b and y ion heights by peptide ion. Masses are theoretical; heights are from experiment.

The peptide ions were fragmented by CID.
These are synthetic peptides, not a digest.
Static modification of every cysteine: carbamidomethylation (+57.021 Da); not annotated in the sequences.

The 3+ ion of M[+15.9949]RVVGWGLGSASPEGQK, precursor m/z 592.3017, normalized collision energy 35
202.110 (0.01) (b3^2)
231.121 (0.02) (y4^2)
275.171 (0.02) (y2)
279.648 (0.03) (y5^2)
304.144 (0.02) (b2)
323.164 (0.03) (y6^2)
332.193 (0.11) (y3)
358.682 (0.05) (y7^2)
373.194 (0.12) (b6^2)
401.705 (0.19) (b7^2)
402.198 (0.19) (y8^2)
403.212 (0.07) (b3)
430.709 (0.21) (y9^2)
458.247 (0.59) (b8^2)
461.235 (0.06) (y4)
486.758 (0.70) (b9^2)
487.251 (0.70) (y10^2)
502.281 (0.12) (b4)
515.762 (0.39) (y11^2)
530.274 (0.50) (b10^2)
558.288 (0.52) (y5)
559.302 (1.00) (b5)
565.792 (0.66) (b11^2)
608.801 (0.03) (y12^2)
609.308 (0.53) (b12^2)
637.312 (0.02) (y13^2)
645.320 (0.97) (y6)
716.357 (0.30) (y7)
722.356 (0.14) (b14^2)
736.381 (0.04) (y15^2)
745.381 (0.21) (b6)
750.867 (0.11) (b15^2)
802.403 (0.28) (b7)
803.389 (0.47) (y8)
814.431 (0.12) (y16^2)
814.896 (0.40) (b16^2)
860.411 (0.43) (y9)
915.487 (0.20) (b8)
972.508 (0.07) (b9)
973.495 (0.03) (y10)
1030.516 (0.04) (y11)
1059.540 (0.01) (b10)
1130.578 (0.01) (b11)
1217.609 (0.01) (b12)

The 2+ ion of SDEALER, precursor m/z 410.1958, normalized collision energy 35
175.119 (0.32) (y1)
203.066 (0.61) (b2)
244.645 (0.02) (y4^2)
304.162 (0.38) (y2)
309.166 (0.04) (y5^2)
332.109 (0.29) (b3)
366.680 (0.03) (y6^2)
403.146 (0.03) (b4)
417.246 (0.61) (y3)
488.283 (0.62) (y4)
516.230 (0.16) (b5)
617.325 (1.00) (y5)
645.273 (0.07) (b6)
732.352 (0.03) (y6)

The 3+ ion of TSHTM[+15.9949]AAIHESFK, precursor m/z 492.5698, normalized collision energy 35
147.113 (0.03) (y1)
189.087 (0.06) (b2)
191.110 (0.01) (y3^2)
214.100 (0.01) (b4^2)
255.632 (0.02) (y4^2)
287.618 (0.02) (b5^2)
294.181 (0.04) (y2)
323.137 (0.02) (b6^2)
324.161 (0.30) (y5^2)
358.655 (0.12) (b7^2)
381.213 (0.32) (y3)
415.197 (0.05) (b8^2)
416.222 (0.07) (y7^2)
427.194 (0.04) (b4)
451.740 (0.11) (y8^2)
483.727 (0.38) (b9^2)
510.256 (0.19) (y4)
525.258 (0.12) (y9^2)
548.248 (0.17) (b10^2)
574.229 (0.05) (b5)
575.782 (0.65) (y10^2)
591.764 (0.17) (b11^2)
644.311 (1.00) (y11^2)
645.266 (0.15) (b6)
647.315 (0.46) (y5)
665.298 (0.26) (b12^2)
687.827 (0.09) (y12^2)
716.303 (0.18) (b7)
760.399 (0.28) (y6)
829.387 (0.10) (b8)
831.436 (0.05) (y7)
902.473 (0.04) (y8)
966.446 (0.01) (b9)
1049.508 (0.01) (y9)
1095.489 (0.01) (b10)
1150.556 (0.01) (y10)
1182.521 (0.01) (b11)

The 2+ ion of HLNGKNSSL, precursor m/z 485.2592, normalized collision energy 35
219.134 (0.02) (y2)
251.150 (0.64) (b2)
306.166 (0.06) (y3)
332.680 (0.01) (b6^2)
360.188 (0.01) (y7^2)
365.193 (0.03) (b3)
376.196 (0.11) (b7^2)
416.730 (0.03) (y8^2)
420.209 (0.38) (y4)
422.215 (0.09) (b4)
548.304 (0.06) (y5)
550.310 (0.14) (b5)
605.325 (0.22) (y6)
664.353 (0.02) (b6)
719.368 (1.00) (y7)
751.385 (0.08) (b7)
832.452 (0.48) (y8)
838.417 (0.02) (b8)

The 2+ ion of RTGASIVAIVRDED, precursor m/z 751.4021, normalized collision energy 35
258.156 (0.01) (b2)
263.087 (0.01) (y2)
315.178 (0.01) (b3)
343.203 (0.01) (b7^2)
378.114 (0.01) (y3)
378.722 (0.02) (b8^2)
386.215 (0.01) (b4)
409.206 (0.01) (y7^2)
435.264 (0.01) (b9^2)
473.247 (0.02) (b5)
515.282 (0.01) (y9^2)
534.215 (0.04) (y4)
562.849 (0.23) (b11^2)
586.331 (0.07) (b6)
594.317 (0.01) (y11^2)
620.362 (1.00) (b12^2)
633.284 (0.05) (y5)
673.352 (0.03) (y13^2)
684.883 (0.53) (b13^2)
685.399 (0.54) (b7)
746.368 (0.01) (y6)
756.436 (0.08) (b8)
817.405 (0.05) (y7)
869.520 (0.20) (b9)
916.473 (0.06) (y8)
968.589 (0.12) (b10)
1029.557 (0.04) (y9)
1116.589 (0.03) (y10)
1124.690 (0.01) (b11)
1187.627 (0.02) (y11)
1239.717 (0.01) (b12)
1244.648 (0.07) (y12)
1345.696 (0.09) (y13)

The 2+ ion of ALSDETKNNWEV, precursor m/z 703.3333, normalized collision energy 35
247.129 (0.04) (y2)
272.160 (0.02) (b3)
373.190 (0.01) (b7^2)
387.187 (0.02) (b4)
395.198 (0.01) (y6^2)
430.211 (0.01) (b8^2)
433.208 (0.03) (y3)
487.233 (0.03) (b9^2)
516.230 (0.06) (b5)
547.251 (0.01) (y4)
580.273 (0.15) (b10^2)
611.273 (0.11) (y10^2)
617.278 (0.10) (b6)
644.794 (1.00) (b11^2)
661.294 (0.04) (y5)
745.373 (0.05) (b7)
789.389 (0.07) (y6)
859.416 (0.04) (b8)
890.437 (0.07) (y7)
973.458 (0.09) (b9)
1019.479 (0.02) (y8)
1134.506 (0.02) (y9)
1159.538 (0.31) (b10)
1221.538 (0.05) (y10)
1288.580 (0.01) (b11)

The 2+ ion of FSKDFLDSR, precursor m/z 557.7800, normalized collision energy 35
175.119 (0.03) (y1)
235.108 (0.03) (b2)
239.618 (0.01) (b4^2)
262.151 (0.90) (y2)
313.153 (0.01) (b5^2)
319.169 (0.01) (y5^2)
363.203 (0.07) (b3)
376.682 (0.02) (y6^2)
377.178 (0.09) (y3)
427.208 (0.30) (b7^2)
440.730 (0.40) (y7^2)
470.724 (0.01) (b8^2)
478.230 (0.15) (b4)
484.246 (0.22) (y8^2)
490.262 (0.11) (y4)
625.298 (0.11) (b5)
637.330 (0.27) (y5)
738.382 (0.05) (b6)
752.357 (0.74) (y6)
853.409 (1.00) (b7)
880.452 (0.17) (y7)
940.441 (0.02) (b8)
967.484 (0.10) (y8)

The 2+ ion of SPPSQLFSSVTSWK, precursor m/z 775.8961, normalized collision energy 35
282.145 (0.04) (b3)
333.192 (0.06) (y2)
369.177 (0.04) (b4)
420.224 (0.12) (y3)
471.240 (0.06) (y8^2)
497.235 (0.14) (b5)
521.272 (0.25) (y4)
591.811 (0.01) (y10^2)
610.320 (0.34) (b6)
620.340 (0.08) (y5)
635.327 (0.02) (y11^2)
683.854 (1.00) (y12^2)
707.372 (0.23) (y6)
732.380 (0.90) (y13^2)
757.388 (0.36) (b7)
794.404 (0.52) (y7)
844.420 (0.09) (b8)
931.452 (0.03) (b9)
941.473 (0.86) (y8)
1030.520 (0.09) (b10)
1054.557 (0.52) (y9)
1131.568 (0.07) (b11)
1182.615 (0.18) (y10)
1218.600 (0.03) (b12)
1269.647 (0.18) (y11)
1366.700 (0.90) (y12)
1404.679 (0.04) (b13)
1463.753 (0.01) (y13)

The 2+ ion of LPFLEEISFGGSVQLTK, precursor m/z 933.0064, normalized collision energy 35
358.213 (0.10) (b3)
361.245 (0.07) (y3)
395.227 (0.01) (y8^2)
471.297 (0.06) (b4)
489.303 (0.11) (y4)
512.277 (0.01) (y10^2)
568.819 (0.02) (y11^2)
588.372 (0.08) (y5)
600.339 (0.14) (b5)
633.340 (0.02) (y12^2)
675.404 (0.11) (y6)
697.862 (0.02) (y13^2)
729.382 (0.43) (b6)
732.425 (0.32) (y7)
789.446 (0.87) (y8)
842.466 (0.39) (b7)
876.464 (0.18) (y16^2)
936.515 (0.02) (y9)
1023.547 (1.00) (y10)
1076.566 (0.16) (b9)
1133.588 (0.11) (b10)
1136.631 (0.30) (y11)
1190.609 (0.06) (b11)
1265.674 (0.28) (y12)
1277.641 (0.02) (b12)
1376.710 (0.06) (b13)
1394.716 (0.19) (y13)
1504.768 (0.08) (b14)
1507.800 (0.07) (y14)
1617.852 (0.06) (b15)
1654.869 (0.06) (y15)
1718.900 (0.04) (b16)